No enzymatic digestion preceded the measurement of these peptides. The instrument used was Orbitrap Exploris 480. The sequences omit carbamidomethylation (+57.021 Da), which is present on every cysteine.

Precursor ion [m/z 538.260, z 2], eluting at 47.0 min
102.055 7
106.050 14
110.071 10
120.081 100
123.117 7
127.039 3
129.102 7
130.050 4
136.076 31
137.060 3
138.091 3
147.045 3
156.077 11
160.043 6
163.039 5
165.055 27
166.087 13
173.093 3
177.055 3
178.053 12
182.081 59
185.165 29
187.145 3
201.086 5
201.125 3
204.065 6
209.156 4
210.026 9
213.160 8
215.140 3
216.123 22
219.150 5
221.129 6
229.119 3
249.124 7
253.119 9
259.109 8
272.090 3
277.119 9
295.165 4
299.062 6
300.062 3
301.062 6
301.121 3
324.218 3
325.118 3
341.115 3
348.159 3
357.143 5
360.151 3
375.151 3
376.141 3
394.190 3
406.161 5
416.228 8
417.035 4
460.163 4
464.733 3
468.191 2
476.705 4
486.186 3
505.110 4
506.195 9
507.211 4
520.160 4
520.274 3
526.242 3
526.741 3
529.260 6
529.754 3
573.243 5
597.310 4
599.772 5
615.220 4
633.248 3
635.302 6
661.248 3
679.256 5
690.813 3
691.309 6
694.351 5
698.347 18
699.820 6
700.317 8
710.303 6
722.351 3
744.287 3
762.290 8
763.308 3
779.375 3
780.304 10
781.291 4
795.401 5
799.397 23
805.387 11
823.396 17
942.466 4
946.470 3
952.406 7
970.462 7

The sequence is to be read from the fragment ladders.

Precursor at m/z 538.260 and 2+, hence neutral mass 1074.505 Da.

y ladder as read from the C-terminus, with water plus a proton (19.018) as the base:
y1 106.050: +87.032 = S
y2 253.119: +147.069 = F
y ion 698.347: +445.228 = a gap that this step does not resolve
y ion 799.397: +101.050 = T
y ion 946.470: +147.073 = F
Spacing between the final y ion and MH+: 129.04 = perhaps E

b series (read from the N-terminus; start 1.007, a proton):
b1 130.050: +129.043 = perhaps E
b2 277.119: +147.069 = F
b ion 722.351: +445.232 = a gap that this step does not resolve
b ion 823.396: +101.045 = T
b ion 970.462: +147.066 = F
Between the last b ion and the whole peptide (MH+ - H2O): 87.04 = S

Given the precursor mass, the b ion at 722.351 and the y ion at 698.347 break bonds that are 344.18 apart: a gap that this step does not resolve

So far the sequence reads (129.043 Da)FT(344.18 Da)TFS, with masses in place of the unread parts.

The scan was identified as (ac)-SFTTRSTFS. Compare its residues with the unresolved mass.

Gap 129.043 -> (ac)-S (129.043)
Gap 344.18 -> TRS (344.181)
Calculated mass 1074.498 Da; observed 1074.505 Da.

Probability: 99%
Interpreted peaks:
m/z 102.06: a1
m/z 106.05: y1
m/z 120.08: immonium F
m/z 130.05: b1
m/z 249.12: a2
m/z 253.12: y2
m/z 259.11: b2-H2O
m/z 277.12: b2
m/z 464.73: y8-H2O(2+)
m/z 694.35: a6
m/z 698.35: y6
m/z 722.35: b6
m/z 795.40: a7
m/z 799.40: y7
m/z 805.39: b7-H2O
m/z 823.40: b7
m/z 942.47: a8
m/z 946.47: y8
m/z 970.46: b8